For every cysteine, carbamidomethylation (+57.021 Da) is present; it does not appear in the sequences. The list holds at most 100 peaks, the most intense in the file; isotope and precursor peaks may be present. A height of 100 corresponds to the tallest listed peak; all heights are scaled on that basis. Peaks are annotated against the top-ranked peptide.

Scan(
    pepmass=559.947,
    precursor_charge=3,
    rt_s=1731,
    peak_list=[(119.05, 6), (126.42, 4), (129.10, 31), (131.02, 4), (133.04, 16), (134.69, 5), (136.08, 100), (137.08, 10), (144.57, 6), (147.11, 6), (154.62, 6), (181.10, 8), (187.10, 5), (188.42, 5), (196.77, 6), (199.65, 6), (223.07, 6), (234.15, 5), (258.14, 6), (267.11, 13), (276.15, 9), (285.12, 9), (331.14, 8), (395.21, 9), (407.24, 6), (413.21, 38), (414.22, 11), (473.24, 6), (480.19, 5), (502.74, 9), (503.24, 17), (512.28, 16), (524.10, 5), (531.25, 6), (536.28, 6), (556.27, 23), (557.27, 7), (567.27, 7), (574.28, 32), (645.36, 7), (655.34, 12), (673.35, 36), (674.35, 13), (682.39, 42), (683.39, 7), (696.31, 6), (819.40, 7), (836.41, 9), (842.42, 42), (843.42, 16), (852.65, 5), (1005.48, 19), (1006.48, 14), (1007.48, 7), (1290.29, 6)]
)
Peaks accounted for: 147.11 y1 +K, 276.15 y2 +E, 413.21 y3 +H, 512.28 y4 +V, 682.39 y6 +GL, 842.42 y7 +C, 1005.48 y8 +Y, 503.24 y8++, 473.24 b5, 574.28 b6 +T, 673.35 b7 +V, 836.41 b8 +Y, 129.10 y1-H2O, 258.14 y2-H2O, 395.21 y3-H2O, 556.27 b6-H2O, 655.34 b7-H2O, 645.36 a7, 267.11 internal-HE, 331.14 internal-CGL, 407.24 internal-GLVH, 133.04 imm(C(cam)), 136.08 imm(Y), 137.08 imm(Y) iso1, 414.22 y3 iso1, 557.27 b6-H2O iso1, 674.35 b7 iso1, 683.39 y6 iso1, 843.42 y7 iso1, 1006.48 y8 iso1, 1007.48 y8 iso2
Proposed sequence: KASGETVYCGLVHEK, firm
Mods: only the fixed ones; Elemental formula: C72H116N20O24S; Matched intensity: 80%; Cleavages seen: 9 of 14; Protein: 60S ribosomal protein L18a (rpl18a, A0A8C4DVC3); Position in protein: 57-71; Stretches of unproven order: K1-E5, G10-L11

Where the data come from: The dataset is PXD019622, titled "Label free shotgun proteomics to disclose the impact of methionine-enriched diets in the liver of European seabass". Species sampled: Dicentrarchus labrax. The protein sample was treated with trypsin for digestion. For these measurements the instrument was Q Exactive.